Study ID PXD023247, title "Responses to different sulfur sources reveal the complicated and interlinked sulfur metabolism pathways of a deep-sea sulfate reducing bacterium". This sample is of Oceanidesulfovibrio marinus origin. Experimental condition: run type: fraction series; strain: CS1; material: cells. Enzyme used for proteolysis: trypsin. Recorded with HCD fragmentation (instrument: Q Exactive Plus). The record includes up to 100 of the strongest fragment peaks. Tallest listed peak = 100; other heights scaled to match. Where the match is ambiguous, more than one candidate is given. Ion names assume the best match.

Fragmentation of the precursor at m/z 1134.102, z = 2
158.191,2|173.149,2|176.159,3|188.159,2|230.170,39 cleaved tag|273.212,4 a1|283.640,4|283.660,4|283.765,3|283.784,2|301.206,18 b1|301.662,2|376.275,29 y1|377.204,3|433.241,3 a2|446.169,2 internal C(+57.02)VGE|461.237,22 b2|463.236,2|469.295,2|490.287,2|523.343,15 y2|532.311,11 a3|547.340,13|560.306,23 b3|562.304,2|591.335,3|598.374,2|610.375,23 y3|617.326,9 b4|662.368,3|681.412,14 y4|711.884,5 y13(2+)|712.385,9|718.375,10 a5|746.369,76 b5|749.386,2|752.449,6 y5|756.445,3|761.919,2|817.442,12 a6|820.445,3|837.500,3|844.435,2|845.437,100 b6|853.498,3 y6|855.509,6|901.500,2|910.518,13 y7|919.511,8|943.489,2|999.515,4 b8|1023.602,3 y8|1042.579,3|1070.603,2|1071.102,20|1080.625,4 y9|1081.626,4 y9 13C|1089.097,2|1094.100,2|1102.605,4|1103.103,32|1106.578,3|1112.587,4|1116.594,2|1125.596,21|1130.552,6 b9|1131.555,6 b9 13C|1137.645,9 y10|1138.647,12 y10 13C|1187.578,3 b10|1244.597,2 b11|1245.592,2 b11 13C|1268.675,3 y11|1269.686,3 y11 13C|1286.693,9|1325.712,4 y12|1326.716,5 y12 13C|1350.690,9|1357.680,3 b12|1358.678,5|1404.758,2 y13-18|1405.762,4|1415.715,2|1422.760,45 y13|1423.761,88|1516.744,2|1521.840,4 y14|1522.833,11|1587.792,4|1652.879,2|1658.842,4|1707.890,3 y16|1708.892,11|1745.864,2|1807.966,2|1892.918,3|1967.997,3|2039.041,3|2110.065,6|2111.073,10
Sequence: (+229.16)-AC(+57.02)VGEVPGMGGLGTAASFK(+229.16)
Match confidence: 99%
Modified residues: a TMT 6/10/11-plex tag on the N-terminus, carbamidomethylation on C2 and a TMT 6/10/11-plex tag on K19 | Chemical formula: C93[13C]8H165N23[15N]2O29S2 | Backbone bonds with an ion: 18 of 18 | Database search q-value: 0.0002 | Protein match: Alpha-hydroxy-acid oxidizing protein (DQK91_06525, A0A6P1ZI89) | Position in protein: 26-44 | Taxon: Oceanidesulfovibrio marinus | Observed mass: 2266.189 Da | Stretches of unproven order: none